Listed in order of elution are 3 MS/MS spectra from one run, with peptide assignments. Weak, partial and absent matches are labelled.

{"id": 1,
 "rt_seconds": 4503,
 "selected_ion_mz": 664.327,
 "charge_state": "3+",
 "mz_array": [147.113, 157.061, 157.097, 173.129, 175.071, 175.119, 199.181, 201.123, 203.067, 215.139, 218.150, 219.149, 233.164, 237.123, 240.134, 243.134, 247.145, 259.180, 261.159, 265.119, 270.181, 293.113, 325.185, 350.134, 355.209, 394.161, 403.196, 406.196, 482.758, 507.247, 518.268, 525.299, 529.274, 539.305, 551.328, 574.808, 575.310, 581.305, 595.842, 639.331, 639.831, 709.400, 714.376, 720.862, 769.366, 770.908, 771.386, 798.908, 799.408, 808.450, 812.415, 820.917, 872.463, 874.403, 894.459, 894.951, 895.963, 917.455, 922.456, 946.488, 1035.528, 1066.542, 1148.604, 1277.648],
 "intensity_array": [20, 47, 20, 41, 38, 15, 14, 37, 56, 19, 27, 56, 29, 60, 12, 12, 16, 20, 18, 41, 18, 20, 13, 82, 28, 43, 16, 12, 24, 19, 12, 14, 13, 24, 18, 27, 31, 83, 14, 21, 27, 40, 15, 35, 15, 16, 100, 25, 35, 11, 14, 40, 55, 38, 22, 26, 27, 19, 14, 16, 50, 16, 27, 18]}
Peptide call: no reliable match

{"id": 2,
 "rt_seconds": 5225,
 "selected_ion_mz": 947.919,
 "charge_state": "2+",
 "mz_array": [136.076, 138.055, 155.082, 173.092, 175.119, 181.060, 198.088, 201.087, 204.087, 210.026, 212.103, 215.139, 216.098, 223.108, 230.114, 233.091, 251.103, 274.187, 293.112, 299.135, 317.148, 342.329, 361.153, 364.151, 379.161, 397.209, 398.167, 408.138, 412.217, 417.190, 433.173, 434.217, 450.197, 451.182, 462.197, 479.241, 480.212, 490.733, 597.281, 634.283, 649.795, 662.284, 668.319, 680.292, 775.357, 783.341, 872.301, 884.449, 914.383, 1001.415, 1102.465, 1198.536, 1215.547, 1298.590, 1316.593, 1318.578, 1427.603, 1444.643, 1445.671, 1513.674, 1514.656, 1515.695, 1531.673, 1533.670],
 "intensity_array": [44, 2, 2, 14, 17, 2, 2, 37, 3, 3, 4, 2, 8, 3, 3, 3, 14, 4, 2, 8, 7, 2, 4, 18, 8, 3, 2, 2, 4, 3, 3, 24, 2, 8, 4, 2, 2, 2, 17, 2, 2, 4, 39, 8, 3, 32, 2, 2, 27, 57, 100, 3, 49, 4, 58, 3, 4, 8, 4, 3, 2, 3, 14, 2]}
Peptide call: unassigned

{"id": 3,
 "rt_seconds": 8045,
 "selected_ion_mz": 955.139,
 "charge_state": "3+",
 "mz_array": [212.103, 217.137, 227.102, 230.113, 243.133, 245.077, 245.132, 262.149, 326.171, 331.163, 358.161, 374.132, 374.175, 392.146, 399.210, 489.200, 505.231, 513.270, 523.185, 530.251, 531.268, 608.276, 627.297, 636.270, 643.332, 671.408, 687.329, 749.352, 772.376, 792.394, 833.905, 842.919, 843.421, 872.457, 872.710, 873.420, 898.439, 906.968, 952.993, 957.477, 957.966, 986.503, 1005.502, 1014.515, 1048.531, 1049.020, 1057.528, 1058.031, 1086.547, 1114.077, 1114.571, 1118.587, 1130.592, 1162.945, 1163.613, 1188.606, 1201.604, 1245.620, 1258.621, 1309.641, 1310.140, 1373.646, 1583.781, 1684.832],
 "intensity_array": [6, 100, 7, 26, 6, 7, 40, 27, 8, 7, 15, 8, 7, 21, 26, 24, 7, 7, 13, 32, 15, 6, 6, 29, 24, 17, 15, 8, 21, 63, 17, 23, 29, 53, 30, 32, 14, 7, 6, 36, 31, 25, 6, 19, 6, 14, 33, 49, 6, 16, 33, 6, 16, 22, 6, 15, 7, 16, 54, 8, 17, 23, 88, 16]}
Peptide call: unassigned

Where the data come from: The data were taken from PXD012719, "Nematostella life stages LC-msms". The analysed material came from Nematostella vectensis. The study compares proteomes, especially toxin abundances, across life stages of the sea anemone Nematostella vectensis. Unfertilized eggs (4 replicates) were re-run separately from other stages to avoid carry-over of abundant adult toxins, and one adult female sample was re-run for comparability with the earlier dataset. The enzyme used for digestion was trypsin. Acquisition details: instrument Q Exactive, fragmentation HCD.